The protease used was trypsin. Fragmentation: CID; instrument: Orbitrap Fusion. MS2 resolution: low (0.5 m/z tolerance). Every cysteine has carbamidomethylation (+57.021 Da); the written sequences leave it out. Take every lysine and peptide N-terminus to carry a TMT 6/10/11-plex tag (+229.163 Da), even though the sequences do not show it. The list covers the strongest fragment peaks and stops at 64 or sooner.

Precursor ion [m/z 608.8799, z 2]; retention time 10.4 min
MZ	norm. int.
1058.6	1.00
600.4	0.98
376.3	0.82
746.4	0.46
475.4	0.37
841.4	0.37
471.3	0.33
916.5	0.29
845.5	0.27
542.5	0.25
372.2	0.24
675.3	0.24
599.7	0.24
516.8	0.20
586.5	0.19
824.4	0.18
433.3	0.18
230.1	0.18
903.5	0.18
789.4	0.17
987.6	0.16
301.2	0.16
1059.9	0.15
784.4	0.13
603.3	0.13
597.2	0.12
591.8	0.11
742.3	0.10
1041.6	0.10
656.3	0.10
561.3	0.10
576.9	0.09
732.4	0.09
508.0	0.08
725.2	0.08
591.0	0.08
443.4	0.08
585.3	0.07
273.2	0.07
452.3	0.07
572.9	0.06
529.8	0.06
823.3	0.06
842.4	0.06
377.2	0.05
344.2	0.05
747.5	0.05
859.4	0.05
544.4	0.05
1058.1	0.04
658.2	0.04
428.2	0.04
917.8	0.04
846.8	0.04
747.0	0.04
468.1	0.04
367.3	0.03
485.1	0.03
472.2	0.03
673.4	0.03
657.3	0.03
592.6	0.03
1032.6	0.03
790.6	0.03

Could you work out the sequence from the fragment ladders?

Neutral precursor mass: 1215.745 Da, from m/z 608.8799 at charge 2+.

Here is the y series, read from the C-terminus and starting from water plus a proton (19.018):
y1 376.3: +357.3 = K(+229.16)
y2 433.3: +57.0 = G
y3 561.3: +128.0 = Q
y4 675.3: +114.0 = N
y5 746.4: +71.1 = A
y6 845.5: +99.1 = V
y7 916.5: +71.0 = A
From the last y ion up to MH+: 300.3 = A with the terminal +229.16

b ions: N-terminus first, starting mass one proton (1.007):
b1 301.2: +300.2 = A with the terminal +229.16
b2 372.2: +71.0 = A
b3 471.3: +99.1 = V
b4 542.5: +71.2 = A
b5 656.3: +113.8 = N
b6 784.4: +128.1 = Q
b7 841.4: +57.0 = G
From the last b ion to the whole peptide (MH+ - H2O): 357.3 = K(+229.16)

The matching sequence is AAVANQGK, which has a calculated mass of 1215.734 Da.

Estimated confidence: very high
Marked peaks:
  273.2 a1
  301.2 b1
  344.2 a2
  372.2 b2
  376.3 y1
  377.2 y1 13C
  433.3 y2
  443.4 a3
  471.3 b3
  472.2 b3 13C
  542.5 b4
  561.3 y3
  599.7 parent-H2O++
  656.3 b5
  675.3 y4
  746.4 y5
  784.4 b6
  824.4 b7-NH3
  841.4 b7
  842.4 b7 13C
  845.5 y6
  916.5 y7